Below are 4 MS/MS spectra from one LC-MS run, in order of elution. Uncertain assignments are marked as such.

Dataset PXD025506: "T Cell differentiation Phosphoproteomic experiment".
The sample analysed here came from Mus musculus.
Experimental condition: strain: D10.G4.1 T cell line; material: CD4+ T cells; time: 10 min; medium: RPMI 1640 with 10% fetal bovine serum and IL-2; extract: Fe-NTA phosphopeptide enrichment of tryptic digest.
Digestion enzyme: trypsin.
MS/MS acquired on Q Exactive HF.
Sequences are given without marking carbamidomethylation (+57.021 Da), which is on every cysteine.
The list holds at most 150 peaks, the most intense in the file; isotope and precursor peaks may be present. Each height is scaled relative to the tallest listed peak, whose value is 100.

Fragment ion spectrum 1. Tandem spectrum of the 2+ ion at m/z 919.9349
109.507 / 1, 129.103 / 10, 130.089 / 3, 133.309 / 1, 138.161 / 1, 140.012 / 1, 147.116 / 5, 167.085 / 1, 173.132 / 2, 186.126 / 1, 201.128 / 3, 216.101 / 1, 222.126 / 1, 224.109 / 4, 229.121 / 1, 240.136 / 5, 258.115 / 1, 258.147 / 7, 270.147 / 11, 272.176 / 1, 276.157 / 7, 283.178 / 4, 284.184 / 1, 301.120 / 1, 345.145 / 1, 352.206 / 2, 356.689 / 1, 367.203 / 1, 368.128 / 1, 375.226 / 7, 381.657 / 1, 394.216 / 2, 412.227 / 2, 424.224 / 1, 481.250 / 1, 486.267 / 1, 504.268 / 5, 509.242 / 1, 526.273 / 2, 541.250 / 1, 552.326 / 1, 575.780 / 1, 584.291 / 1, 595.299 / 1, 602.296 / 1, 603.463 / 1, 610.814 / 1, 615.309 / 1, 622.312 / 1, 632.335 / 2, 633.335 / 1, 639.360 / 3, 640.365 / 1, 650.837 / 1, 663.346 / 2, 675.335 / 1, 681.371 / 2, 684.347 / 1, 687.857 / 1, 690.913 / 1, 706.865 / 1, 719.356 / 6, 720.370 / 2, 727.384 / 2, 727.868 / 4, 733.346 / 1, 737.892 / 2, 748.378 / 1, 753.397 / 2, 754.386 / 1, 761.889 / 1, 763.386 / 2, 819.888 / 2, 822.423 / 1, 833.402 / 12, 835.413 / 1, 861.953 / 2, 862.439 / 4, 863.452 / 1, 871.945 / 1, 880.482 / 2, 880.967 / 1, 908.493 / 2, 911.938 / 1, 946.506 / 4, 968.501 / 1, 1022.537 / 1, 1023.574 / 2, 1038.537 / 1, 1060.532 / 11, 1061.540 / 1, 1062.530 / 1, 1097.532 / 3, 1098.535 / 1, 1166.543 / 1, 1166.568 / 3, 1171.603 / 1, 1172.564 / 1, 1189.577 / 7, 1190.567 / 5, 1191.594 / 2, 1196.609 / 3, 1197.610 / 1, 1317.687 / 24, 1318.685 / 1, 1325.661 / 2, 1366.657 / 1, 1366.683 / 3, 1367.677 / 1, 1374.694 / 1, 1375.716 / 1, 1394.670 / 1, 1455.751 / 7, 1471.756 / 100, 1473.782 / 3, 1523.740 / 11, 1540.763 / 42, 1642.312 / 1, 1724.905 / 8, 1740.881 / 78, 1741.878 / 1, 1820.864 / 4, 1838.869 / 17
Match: SLS[Phospho]PGKENINSQEVEK
Confidence in the match: good
Competing matches: -
Elemental formula: C73H124N21O32P | Precursor neutral mass: 1837.855 Da | Residues the ladder does not order: S1-L2
Interpreted peaks:
mz,ion
129.103,y1-H2O
130.089,y1-NH3
147.116,y1
173.132,a2
186.126,internal GK
201.128,b2
216.101,internal SQ
229.121,internal EV
258.147,y2-H2O
270.147,b3-H3PO4
276.157,y2
283.178,internal PGK
284.184,internal PGK M+1
345.145,internal SQE
367.203,b4-H3PO4
368.128,b3
375.226,y3
424.224,b5-H3PO4
486.267,y4-H2O
504.268,y4
552.326,b6-H3PO4
595.299,y10(2+)
615.309,y5-NH3
632.335,y5
633.335,y5 M+1
650.837,y11-NH3(2+)
681.371,b7-H3PO4
687.857,y12(2+)
719.356,y6
727.384,y13-H2O(2+)
727.868,y13-NH3(2+)
819.888,y14(2+)
833.402,y7
908.493,b9-H3PO4
946.506,y8
1022.537,b10-H3PO4
1060.532,y9
1061.540,y9 M+1
1172.564,y10-NH3
1189.577,y10
1317.687,y11
1318.685,y11 M+1
1366.657,b13-H3PO4
1374.694,y12
1471.756,y13
1540.763,y14-H3PO4
1838.869,p

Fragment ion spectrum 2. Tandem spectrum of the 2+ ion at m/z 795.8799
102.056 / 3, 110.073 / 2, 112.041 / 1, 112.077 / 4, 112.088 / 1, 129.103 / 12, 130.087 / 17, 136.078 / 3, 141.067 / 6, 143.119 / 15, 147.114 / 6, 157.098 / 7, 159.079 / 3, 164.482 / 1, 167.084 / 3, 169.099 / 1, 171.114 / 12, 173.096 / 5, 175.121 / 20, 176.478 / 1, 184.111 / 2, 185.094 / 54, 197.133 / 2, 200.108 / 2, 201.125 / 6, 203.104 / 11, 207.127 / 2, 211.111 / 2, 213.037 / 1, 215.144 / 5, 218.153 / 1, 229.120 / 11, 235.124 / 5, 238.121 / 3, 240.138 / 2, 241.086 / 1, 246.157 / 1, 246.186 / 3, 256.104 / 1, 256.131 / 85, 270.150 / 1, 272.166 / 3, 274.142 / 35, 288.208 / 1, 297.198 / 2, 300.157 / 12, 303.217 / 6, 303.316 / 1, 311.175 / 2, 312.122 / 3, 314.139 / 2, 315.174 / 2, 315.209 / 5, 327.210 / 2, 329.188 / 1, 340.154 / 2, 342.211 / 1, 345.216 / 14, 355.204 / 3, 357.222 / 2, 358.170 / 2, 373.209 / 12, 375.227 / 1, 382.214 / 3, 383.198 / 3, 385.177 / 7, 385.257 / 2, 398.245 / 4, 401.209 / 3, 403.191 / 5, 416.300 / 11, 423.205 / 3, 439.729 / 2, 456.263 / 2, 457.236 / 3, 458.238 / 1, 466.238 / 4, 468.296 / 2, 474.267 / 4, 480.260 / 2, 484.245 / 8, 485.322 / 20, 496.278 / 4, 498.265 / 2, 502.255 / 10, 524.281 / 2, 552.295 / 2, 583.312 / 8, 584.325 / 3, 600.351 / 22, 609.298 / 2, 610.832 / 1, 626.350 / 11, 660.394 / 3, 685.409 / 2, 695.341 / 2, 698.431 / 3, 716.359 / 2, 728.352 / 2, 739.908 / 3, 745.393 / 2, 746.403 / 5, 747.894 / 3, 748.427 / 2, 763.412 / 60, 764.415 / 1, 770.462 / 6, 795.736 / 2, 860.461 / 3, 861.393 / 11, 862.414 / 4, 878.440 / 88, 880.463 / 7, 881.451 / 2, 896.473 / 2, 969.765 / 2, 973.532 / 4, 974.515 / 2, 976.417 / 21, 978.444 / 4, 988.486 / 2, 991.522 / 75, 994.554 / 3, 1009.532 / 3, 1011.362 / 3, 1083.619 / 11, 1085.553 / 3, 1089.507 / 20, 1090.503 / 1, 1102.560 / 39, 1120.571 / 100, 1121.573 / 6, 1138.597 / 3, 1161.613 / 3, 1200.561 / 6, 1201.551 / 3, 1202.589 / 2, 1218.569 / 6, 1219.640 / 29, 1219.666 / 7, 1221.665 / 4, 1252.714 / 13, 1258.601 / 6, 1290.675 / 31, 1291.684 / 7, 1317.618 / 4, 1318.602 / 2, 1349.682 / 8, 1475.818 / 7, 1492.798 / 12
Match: TTAVEIDYDS[Phospho]LKR
Confidence in the match: firm
Competing matches: -
Elemental formula: C65H108N17O27P | Precursor neutral mass: 1589.745 Da | Residues the ladder does not order: Y8-S10
Interpreted peaks:
mz,ion
102.056,Imm-E
112.088,Imm-R-NH3
136.078,Imm-Y
143.119,internal AV-CO
171.114,internal AV
175.121,y1
185.094,b2-H2O
201.125,internal VE-CO
203.104,b2
211.111,internal VE-H2O
229.120,internal VE
256.131,b3-H2O
274.142,b3
300.157,internal AVE
303.217,y2
345.216,a4
355.204,b4-H2O
373.209,b4
382.214,y6-H3PO4(2+)
401.209,internal TAVE
416.300,y3
439.729,y7-H3PO4(2+)
457.236,internal VEID
458.238,internal VEID M+1
484.245,b5-H2O
485.322,y4-H3PO4
502.255,b5
600.351,y5-H3PO4
763.412,y6-H3PO4
764.415,y6-H3PO4 M+1
861.393,y6
878.440,y7-H3PO4
976.417,y7
991.522,y8-H3PO4
1089.507,y8
1090.503,y8 M+1
1120.571,y9-H3PO4
1121.573,y9-H3PO4 M+1
1219.640,y10-H3PO4
1290.675,y11-H3PO4
1291.684,y11-H3PO4 M+1
1317.618,y10

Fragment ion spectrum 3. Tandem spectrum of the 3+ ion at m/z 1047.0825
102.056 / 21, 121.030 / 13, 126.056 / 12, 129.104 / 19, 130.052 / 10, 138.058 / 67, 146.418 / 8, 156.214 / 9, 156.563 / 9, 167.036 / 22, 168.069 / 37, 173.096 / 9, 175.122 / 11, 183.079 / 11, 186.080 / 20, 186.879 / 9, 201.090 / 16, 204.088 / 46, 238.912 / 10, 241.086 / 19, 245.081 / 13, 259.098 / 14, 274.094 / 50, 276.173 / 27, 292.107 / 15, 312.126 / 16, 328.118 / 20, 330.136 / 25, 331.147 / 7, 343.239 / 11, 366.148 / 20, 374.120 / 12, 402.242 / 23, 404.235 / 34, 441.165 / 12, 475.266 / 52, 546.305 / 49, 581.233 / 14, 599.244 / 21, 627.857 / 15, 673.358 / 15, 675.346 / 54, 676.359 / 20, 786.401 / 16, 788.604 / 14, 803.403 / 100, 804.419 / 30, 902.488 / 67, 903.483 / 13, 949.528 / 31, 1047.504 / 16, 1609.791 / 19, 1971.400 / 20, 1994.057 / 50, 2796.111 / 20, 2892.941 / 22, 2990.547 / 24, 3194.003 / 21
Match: EAEESAVCAVEDM[Oxidation]ECS[Phospho]DTQVQEAAQTR
Confidence in the match: speculative
Competing matches: EAEES[Phospho]AVCAVEDM[Oxidation]ECSDTQVQEAAQTR, speculative; EAEESAVCAVEDM[Oxidation]ECSDT[Phospho]QVQEAAQTR, speculative
The site of the modification is ambiguous.
Precursor neutral mass: 3138.226 Da
Interpreted peaks, taking the likeliest candidate:
mz,ion
102.056,a1
173.096,a2
175.122,y1
183.079,b2-H2O
201.090,b2
276.173,y2
312.126,b3-H2O
330.136,b3
331.147,internal AVC
404.235,y3
441.165,b4-H2O
475.266,y4
546.305,y5
599.244,b6-H2O
675.346,y6
803.403,y7
902.488,y8

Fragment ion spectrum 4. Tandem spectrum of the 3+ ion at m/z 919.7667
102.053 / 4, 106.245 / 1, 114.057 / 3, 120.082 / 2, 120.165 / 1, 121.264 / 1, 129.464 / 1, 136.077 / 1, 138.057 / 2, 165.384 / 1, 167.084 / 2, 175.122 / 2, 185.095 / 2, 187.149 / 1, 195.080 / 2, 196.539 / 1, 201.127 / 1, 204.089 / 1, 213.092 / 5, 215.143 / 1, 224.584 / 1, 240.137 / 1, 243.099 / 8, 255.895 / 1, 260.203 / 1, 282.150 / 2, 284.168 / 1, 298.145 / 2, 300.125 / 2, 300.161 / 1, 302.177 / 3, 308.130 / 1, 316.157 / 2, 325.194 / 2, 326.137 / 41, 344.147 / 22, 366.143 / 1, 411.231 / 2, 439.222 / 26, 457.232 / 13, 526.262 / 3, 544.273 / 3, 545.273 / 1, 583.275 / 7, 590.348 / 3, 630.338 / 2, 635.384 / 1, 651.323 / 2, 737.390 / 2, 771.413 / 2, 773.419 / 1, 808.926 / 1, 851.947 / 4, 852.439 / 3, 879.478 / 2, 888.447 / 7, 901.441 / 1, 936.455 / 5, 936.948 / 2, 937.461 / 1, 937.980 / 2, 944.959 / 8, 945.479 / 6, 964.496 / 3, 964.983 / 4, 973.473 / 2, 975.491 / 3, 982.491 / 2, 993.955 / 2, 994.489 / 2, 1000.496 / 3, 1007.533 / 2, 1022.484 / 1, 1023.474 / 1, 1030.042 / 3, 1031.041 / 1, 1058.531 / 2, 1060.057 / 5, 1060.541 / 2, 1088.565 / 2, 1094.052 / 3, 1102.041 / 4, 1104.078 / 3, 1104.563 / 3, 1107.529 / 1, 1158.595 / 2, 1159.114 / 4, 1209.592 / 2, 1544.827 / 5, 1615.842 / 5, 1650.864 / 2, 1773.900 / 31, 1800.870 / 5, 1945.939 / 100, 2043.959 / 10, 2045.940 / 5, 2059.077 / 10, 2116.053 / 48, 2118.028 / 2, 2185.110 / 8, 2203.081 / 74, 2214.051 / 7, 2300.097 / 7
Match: [Acetyl]-AETLSGLGDASAAGAAAVSSAAS[Phospho]ETGTRR
Confidence in the match: tentative
Competing matches: [Acetyl]-AETLSGLGDASAAGAAAVSS[Phospho]AASETGTRR, speculative; [Acetyl]-AETLSGLGDASAAGAAAVS[Phospho]SAASETGTRR, speculative; [Acetyl]-AETLSGLGDASAAGAAAVSSAASETGT[Phospho]RR, speculative
The site of the modification is ambiguous.
Precursor neutral mass: 2756.278 Da
Interpreted peaks, taking the likeliest candidate:
mz,ion
114.057,b1
175.122,y1
201.127,internal LS
243.099,b2
316.157,a3
326.137,b3-H2O
344.147,b3
439.222,b4-H2O
457.232,b4
526.262,b5-H2O
544.273,b5
545.273,b5 M+1
583.275,b6-H2O
590.348,y5
737.390,y16-H3PO4(2+)
851.947,y19-H3PO4(2+)
936.455,y20(2+)
944.959,y21-H3PO4(2+)
973.473,y22-H3PO4(2+)
993.955,y21(2+)
1022.484,y22(2+)
1058.531,y24-H3PO4(2+)
1102.041,y25-H3PO4(2+)
1104.563,y11-H3PO4
1107.529,y24(2+)
1158.595,y26-H3PO4(2+)
1615.842,y18-H3PO4
1773.900,y20-H3PO4
1800.870,b21
1945.939,y22-H3PO4
2043.959,y22
2116.053,y24-H3PO4
2203.081,y25-H3PO4
2214.051,y24